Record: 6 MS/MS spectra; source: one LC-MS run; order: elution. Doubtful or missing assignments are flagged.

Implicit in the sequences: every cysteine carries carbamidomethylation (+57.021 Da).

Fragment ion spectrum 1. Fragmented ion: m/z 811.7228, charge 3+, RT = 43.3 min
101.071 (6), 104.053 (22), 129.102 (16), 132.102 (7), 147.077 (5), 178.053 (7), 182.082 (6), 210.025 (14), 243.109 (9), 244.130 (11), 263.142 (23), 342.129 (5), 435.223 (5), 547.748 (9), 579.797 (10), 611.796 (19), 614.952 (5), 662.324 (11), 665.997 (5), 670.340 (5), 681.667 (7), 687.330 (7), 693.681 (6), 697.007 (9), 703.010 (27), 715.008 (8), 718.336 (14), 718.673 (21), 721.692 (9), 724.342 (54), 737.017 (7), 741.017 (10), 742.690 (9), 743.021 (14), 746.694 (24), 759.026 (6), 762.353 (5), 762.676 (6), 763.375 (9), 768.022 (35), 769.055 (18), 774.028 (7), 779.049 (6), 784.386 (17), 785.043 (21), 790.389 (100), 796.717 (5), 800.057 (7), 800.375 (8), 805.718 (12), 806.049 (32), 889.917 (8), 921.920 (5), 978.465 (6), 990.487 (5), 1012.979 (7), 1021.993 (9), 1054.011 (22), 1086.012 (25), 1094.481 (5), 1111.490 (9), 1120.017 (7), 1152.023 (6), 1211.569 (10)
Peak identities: 132.102: y1, 263.142: y2, 1211.569: y10, 670.340: y11(2+), 763.375: y13(2+), 1094.481: b10, 547.748: b10(2+), 611.796: b11(2+), 662.324: b12(2+), 921.920: b16(2+), 978.465: b17(2+), 1021.993: b18(2+), 1086.012: b19(2+), 1012.979: b18-H2O(2+), 147.077: a2, 790.389: prec-CH4SO(3+), 805.718: prec-H2O(3+), 806.049: prec-NH3(3+), 101.071: Imm-Q, 104.053: Imm-M
Possible identities:
  SSSKRM[+15.9949]NTGEKTTM[+15.9949]RDLSQML - 0.90
Cleavages seen: 9 of 20
Order not fixed by the main ion series: S1-T8, G9-E10, T13-D16

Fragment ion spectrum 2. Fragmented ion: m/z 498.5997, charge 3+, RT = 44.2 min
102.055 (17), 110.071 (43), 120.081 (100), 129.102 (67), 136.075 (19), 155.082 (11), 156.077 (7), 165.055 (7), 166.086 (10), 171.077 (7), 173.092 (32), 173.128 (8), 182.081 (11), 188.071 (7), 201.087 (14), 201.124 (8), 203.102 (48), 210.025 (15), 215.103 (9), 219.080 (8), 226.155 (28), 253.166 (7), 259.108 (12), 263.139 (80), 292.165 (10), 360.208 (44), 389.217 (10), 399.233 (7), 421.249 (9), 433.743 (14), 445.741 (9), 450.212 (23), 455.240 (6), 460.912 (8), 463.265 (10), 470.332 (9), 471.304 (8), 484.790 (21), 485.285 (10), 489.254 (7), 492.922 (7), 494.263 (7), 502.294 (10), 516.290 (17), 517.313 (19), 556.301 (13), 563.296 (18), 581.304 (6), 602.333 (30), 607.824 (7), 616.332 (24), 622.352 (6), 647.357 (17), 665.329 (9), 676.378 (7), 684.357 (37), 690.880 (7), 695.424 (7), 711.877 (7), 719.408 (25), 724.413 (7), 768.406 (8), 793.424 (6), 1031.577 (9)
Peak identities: 166.086: y1, 263.139: y2, 647.357: y11(2+), 711.877: y12(2+), 201.087: b2, 695.424: b6, 616.332: b11(2+), 607.824: b11-NH3(2+), 173.092: a2, 492.922: prec-NH3(3+), 399.233: int. EIR, 102.055: Imm-E, 110.071: Imm-H, 120.081: Imm-F
Possible identities:
  AEIRPKNDLGHPF - 0.90
Cleavages seen: 5 of 12
Order not fixed by the main ion series: I3-K6, N7-H11

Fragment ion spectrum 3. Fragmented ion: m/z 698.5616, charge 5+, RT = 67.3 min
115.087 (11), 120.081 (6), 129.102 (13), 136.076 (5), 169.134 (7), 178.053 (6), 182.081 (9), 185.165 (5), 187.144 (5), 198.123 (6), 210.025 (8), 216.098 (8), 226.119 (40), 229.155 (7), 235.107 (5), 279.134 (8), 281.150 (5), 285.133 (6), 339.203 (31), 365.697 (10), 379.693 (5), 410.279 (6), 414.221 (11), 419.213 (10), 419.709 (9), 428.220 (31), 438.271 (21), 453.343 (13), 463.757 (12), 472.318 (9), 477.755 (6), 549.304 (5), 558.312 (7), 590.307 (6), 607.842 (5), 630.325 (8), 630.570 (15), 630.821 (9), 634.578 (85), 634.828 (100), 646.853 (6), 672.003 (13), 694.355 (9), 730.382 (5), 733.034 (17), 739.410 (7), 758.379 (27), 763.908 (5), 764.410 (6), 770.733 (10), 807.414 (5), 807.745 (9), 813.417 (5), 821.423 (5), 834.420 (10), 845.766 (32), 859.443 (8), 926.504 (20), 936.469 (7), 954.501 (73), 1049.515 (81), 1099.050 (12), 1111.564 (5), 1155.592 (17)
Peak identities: 182.081: y1, 419.709: y7(2+), 763.908: y12(2+), 821.423: y13(2+), 936.469: y15(2+), 1049.515: y17(2+), 1099.050: y18(2+), 733.034: y18(3+), 1155.592: y19(2+), 770.733: y19(3+), 813.417: y20(3+), 845.766: y21(3+), 216.098: b2, 758.379: b7, 379.693: b7(2+), 428.220: b8(2+), 954.501: b9, 477.755: b9(2+), 590.307: b11(2+), 646.853: b12(2+), 419.213: b8-H2O(2+), 730.382: a7, 926.504: a9, 198.123: int. PQ-CO, 226.119: int. PQ, 339.203: int. PQL, 438.271: int. VPQL, 120.081: Imm-F, 136.076: Imm-Y, 764.410: y12(2+) M+1
Possible identities:
  SQEGRSLPVPQLVPETEDEKKRFEEGKGRY - 0.90
Cleavages seen: 13 of 29
Order not fixed by the main ion series: S1-Q2, E3-L7, P14-E15, T16-E17, E19-F23, E24-R29

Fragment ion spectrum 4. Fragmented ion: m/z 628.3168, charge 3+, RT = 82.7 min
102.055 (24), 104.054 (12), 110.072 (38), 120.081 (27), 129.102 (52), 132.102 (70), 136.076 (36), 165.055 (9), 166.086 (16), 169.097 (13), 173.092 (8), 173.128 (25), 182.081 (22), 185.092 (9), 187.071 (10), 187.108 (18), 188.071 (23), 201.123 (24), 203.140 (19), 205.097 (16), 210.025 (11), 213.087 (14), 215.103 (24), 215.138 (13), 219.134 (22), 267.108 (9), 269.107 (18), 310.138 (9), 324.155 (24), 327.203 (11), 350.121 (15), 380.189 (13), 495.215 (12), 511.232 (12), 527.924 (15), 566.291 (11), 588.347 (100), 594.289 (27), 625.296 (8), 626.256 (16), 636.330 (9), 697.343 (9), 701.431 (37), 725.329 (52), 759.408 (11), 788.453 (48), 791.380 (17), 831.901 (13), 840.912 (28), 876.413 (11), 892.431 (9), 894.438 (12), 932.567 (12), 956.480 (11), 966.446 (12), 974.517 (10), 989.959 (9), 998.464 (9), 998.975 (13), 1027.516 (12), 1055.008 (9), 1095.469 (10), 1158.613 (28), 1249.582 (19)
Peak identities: 132.102: y1, 203.140: y2, 588.347: y6, 701.431: y7, 788.453: y8, 974.517: y10, 1158.613: y12, 892.431: y17(2+), 215.103: b2, 594.289: b5, 725.329: b6, 966.446: b9, 1095.469: b10, 840.912: b16(2+), 876.413: b17(2+), 636.330: y13-H2O(2+), 831.901: b16-H2O(2+), 187.108: a2, 566.291: a5, 173.092: int. AT, 173.128: int. SL-CO, 185.092: int. PS, 187.071: int. GE, 201.123: int. SL, 267.108: int. EH, 269.107: int. HM, 511.232: int. LEHM, 102.055: Imm-E, 104.054: Imm-M, 110.072: Imm-H
Possible identities:
  VDLEHMPSGESLGRATAL - 0.99
Cleavages seen: 11 of 17
Order not fixed by the main ion series: L3-H5, P7-S8, G13-T16

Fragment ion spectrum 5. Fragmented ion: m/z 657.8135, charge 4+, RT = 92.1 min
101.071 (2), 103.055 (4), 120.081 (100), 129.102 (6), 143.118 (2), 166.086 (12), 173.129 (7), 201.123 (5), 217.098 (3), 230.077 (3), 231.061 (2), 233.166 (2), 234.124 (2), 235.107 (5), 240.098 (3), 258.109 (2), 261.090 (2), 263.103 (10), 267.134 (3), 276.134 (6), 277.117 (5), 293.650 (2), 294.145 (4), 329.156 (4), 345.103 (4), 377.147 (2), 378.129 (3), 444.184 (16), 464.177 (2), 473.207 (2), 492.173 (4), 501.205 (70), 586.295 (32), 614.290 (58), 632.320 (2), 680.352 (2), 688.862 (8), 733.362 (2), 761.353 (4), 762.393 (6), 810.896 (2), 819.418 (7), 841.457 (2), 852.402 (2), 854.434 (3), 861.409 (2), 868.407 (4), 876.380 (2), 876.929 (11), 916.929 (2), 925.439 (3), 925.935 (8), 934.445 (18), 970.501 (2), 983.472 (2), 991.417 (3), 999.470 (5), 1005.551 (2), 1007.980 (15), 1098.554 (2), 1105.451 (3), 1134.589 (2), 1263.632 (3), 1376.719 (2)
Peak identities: 166.086: y1, 294.145: y2, 1005.551: y8, 1134.589: y9, 1263.632: y10, 632.320: y10(2+), 1376.719: y11, 688.862: y11(2+), 762.393: y12(2+), 819.418: y13(2+), 876.929: y14(2+), 934.445: y15(2+), 1007.980: y16(2+), 329.156: b3, 444.184: b4, 501.205: b5, 614.290: b6, 761.353: b7, 876.380: b8, 991.417: b9, 1105.451: b10, 276.134: y2-H2O, 277.117: y2-NH3, 680.352: y11-NH3(2+), 925.439: y15-H2O(2+), 925.935: y15-NH3(2+), 999.470: y16-NH3(2+), 473.207: a5, 586.295: a6, 733.362: a7, 230.077: int. DN, 231.061: int. DD, 235.107: int. FD-CO, 240.098: int. EQ-H2O, 258.109: int. EQ, 263.103: int. FD, 345.103: int. DDN, 377.147: int. DNF, 378.129: int. FDD, 492.173: int. FDDN, 101.071: Imm-Q, 120.081: Imm-F
Possible identities:
  RGDDGIFDDNFIEERKQGLEQF - 0.99
Cleavages seen: 14 of 21
Order not fixed by the main ion series: R1-D3, R15-E20

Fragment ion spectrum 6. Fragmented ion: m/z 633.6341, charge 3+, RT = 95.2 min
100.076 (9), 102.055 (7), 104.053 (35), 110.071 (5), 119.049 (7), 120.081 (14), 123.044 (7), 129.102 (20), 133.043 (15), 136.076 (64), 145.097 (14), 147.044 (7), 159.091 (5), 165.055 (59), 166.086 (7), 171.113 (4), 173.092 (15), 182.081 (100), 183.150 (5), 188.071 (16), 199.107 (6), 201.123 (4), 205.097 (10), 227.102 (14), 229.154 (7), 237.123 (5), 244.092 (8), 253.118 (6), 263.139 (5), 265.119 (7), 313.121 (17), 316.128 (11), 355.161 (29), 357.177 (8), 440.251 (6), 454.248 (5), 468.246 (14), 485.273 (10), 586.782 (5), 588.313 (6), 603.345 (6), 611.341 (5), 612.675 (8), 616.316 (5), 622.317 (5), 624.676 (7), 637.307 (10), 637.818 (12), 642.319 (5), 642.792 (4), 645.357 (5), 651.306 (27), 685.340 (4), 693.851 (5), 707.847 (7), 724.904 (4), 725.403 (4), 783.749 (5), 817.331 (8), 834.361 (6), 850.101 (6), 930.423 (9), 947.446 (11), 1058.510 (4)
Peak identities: 182.081: y1, 313.121: y2, 173.092: b2, 622.317: b6-H2O, 145.097: a2, 355.161: int. PEQ, 357.177: int. NEL, 468.246: int. PEQI, 485.273: int. LKNE, 102.055: Imm-E, 104.053: Imm-M, 136.076: Imm-Y
Possible identities:
  ATPEQISM[+15.9949]DLKNELMY - 0.60
  something unlisted - 0.40

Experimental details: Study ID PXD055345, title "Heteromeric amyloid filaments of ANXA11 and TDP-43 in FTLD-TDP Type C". Sample: Homo sapiens. Sarkosyl-insoluble filaments, HFIP disassembly, urea, reduction/alkylation, chymotrypsin digestion, STAGE-tip fractionation (5-60% MeCN), nanoLC C18, Q Exactive Plus, DDA top15. The digesting enzyme was chymotrypsin. Acquired on Q Exactive Plus with HCD.